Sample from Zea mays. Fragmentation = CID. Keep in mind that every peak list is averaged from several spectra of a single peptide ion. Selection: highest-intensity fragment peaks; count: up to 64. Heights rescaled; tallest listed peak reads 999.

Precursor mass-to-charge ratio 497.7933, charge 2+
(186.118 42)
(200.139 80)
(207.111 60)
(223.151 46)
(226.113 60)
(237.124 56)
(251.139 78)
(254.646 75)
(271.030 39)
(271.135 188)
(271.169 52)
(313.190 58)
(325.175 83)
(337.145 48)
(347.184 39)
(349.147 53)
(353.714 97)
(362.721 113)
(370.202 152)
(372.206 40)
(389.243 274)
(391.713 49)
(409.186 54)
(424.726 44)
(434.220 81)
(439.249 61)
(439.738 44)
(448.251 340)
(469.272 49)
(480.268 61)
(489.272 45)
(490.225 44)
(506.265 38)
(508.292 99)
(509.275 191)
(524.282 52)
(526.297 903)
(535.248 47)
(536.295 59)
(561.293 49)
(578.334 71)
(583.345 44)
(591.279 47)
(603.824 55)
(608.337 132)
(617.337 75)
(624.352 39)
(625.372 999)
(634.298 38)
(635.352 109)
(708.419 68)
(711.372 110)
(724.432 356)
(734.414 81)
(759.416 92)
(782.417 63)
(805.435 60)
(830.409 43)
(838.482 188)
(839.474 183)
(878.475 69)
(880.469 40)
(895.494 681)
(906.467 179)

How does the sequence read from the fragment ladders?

Since the precursor at m/z 497.7933 has charge 2+, its neutral mass is 993.572 Da.

y series, read from the C-terminus, starting from water plus a proton (19.018):
y ion 389.243: +370.225 = a stretch that the mass alone does not identify
y ion 526.297: +137.054 = H
y ion 625.372: +99.075 = V
y ion 724.432: +99.060 = V
y ion 838.482: +114.050 = N
y ion 895.494: +57.012 = G
From the final y ion to the whole peptide (MH+): 99.09 = V

b series, reading in from the N-terminus, initial value a proton (1.007):
b ion 271.135: +270.128 = possibly N + R
b ion 370.202: +99.067 = V
b ion 469.272: +99.070 = V

Reading, N- to C-terminus: VGNVVH[gap 370.225] (unresolved stretches are given as masses).

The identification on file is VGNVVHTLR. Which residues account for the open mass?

TLR weighs 370.233, for the gap of 370.225.
The peptide's calculated mass is 993.572 Da.

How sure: almost certain, 99%
Explained peaks:
y3 389.243
y4 526.297
y5 625.372
y5(2+) 313.190
y6 724.432
y6(2+) 362.721
y7 838.482
y8 895.494
y8(2+) 448.251
b3 271.135
b4 370.202
b5 469.272
y2-NH3 271.169
y4-H2O 508.292
y4-NH3 509.275
y4-H2O(2+) 254.646
y5-NH3 608.337
y6-H2O(2+) 353.714
y8-NH3 878.475
y8-H2O(2+) 439.249
y8-NH3(2+) 439.738
parent-NH3(2+) 489.272
y7 13C 839.474